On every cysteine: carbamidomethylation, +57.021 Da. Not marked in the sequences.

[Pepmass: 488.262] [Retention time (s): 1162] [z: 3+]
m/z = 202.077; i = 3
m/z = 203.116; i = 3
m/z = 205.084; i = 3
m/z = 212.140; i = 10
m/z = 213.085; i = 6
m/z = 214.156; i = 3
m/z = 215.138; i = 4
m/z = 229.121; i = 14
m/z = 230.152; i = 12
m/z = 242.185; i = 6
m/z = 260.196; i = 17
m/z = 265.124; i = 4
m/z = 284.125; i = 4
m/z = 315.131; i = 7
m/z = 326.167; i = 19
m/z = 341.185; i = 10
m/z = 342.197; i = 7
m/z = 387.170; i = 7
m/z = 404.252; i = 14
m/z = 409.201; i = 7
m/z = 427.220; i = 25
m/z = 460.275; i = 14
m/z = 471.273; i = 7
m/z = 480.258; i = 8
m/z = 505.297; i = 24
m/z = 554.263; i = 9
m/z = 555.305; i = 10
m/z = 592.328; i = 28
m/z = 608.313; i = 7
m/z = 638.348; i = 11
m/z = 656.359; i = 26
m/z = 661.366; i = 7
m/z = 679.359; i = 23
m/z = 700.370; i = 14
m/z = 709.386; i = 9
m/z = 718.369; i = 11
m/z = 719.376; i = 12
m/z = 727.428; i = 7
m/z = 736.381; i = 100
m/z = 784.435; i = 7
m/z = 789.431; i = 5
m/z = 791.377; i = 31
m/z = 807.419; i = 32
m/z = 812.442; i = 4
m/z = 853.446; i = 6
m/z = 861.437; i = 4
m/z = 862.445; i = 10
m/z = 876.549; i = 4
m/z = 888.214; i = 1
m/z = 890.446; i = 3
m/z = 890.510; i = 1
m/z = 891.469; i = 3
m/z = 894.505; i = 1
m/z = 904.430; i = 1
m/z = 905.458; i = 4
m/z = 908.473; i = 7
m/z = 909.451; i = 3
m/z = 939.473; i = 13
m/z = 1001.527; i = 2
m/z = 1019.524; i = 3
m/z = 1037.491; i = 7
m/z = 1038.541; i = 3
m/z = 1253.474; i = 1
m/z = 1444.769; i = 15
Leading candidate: TKPVETAGSSTGSIK 99%
Modified residues: none | Theoretical neutral mass: 1461.7675 Da | Share of listed intensity explained: 58% | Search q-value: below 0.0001 | Precursor neutral mass: 1461.764 Da | Residues whose order the peaks leave open: T1-K2, P3-E5, G12-S13, I14-K15
Assignments:
736.381 y8
807.419 y9
592.328 y6
656.359 b6
427.220 b9-H2O^2
505.297 y5
679.359 y7
326.167 int PVE
260.196 y2
404.252 y4
230.152 b2
718.369 y8-H2O
638.348 b6-H2O
555.305 b5
212.140 b2-H2O
709.386 b7-H2O
908.473 y10
608.313 y13-H2O^2
242.185 y2-H2O
853.446 b9-H2O
890.446 y10-H2O

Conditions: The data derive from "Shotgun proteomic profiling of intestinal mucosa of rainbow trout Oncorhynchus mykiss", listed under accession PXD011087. Organism(s): Oncorhynchus mykiss. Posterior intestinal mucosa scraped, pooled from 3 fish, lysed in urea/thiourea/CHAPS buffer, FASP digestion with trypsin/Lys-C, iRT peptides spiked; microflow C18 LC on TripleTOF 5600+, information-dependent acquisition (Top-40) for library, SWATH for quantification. Sample details: material: posterior intestinal mucosa; treatment: mock exposure (sterile tryptic soya broth); time: 3 days post exposure; extract: FASP tryptic digest. The digesting enzyme was trypsin. These spectra were measured on TripleTOF 5600.